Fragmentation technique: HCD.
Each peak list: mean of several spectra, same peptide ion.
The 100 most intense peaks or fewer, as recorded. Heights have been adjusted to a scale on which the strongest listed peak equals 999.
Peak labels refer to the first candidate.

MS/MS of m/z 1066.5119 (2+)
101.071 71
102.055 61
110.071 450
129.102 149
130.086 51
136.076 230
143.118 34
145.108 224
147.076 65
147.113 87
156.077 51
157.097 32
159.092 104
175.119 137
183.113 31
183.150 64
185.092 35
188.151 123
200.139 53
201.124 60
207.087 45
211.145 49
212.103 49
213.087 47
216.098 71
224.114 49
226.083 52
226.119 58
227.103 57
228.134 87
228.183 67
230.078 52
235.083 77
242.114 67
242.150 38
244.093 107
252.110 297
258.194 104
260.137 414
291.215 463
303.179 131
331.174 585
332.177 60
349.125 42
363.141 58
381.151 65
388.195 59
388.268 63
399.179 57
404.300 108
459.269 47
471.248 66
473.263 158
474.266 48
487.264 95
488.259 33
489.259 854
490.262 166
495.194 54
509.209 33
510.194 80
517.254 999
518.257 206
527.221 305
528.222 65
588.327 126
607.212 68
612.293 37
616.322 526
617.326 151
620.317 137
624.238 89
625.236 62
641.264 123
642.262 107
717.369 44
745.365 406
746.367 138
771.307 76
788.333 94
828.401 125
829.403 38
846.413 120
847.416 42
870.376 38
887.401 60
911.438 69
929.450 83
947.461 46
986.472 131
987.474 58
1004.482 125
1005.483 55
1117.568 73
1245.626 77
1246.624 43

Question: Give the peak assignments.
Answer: immonium Q at 101.07; immonium E at 102.06; immonium H at 110.07; intact tag at 145.11; y1 at 147.08; immonium W at 159.09; QV-CO internal at 200.14; NE-CO internal at 216.10; NH-CO internal at 224.11; NE-H2O internal at 226.08; QV internal at 228.13; LQ internal at 242.15; NE internal at 244.09; NH internal at 252.11; b1 at 260.14; a2 at 303.18; b2 at 331.17; b2 13C at 332.18; HNE-H2O internal at 363.14; HNE internal at 381.15; FNH internal at 399.18; a3 at 489.26; a3 13C at 490.26; NHNE internal at 495.19; y4-H2O at 509.21; y4-NH3 at 510.19; b3 at 517.25; b3 13C at 518.26; y4 at 527.22; y4 13C at 528.22; a4 at 588.33; b4 at 616.32; b4 13C at 617.33; y5-NH3 at 624.24; y5-NH3 13C at 625.24; y5 at 641.26; a5 at 717.37; b5 at 745.37; b5 13C at 746.37; y6-NH3 at 771.31; y6 at 788.33; b6-H2O at 828.40; b6-H2O 13C at 829.40; b6 at 846.41; b6 13C at 847.42; y7-NH3 at 870.38; y7 at 887.40; b7-H2O at 929.45; b7 at 947.46; b8-H2O at 986.47; b8-H2O 13C at 987.47; b8 at 1004.48; b8 13C at 1005.48; b9 at 1117.57; b10 at 1245.63; b10 13C at 1246.62

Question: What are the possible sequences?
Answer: [iTRAQ4plex]-DAWVETTGLQVFNHNEQ
Conf.: 0.99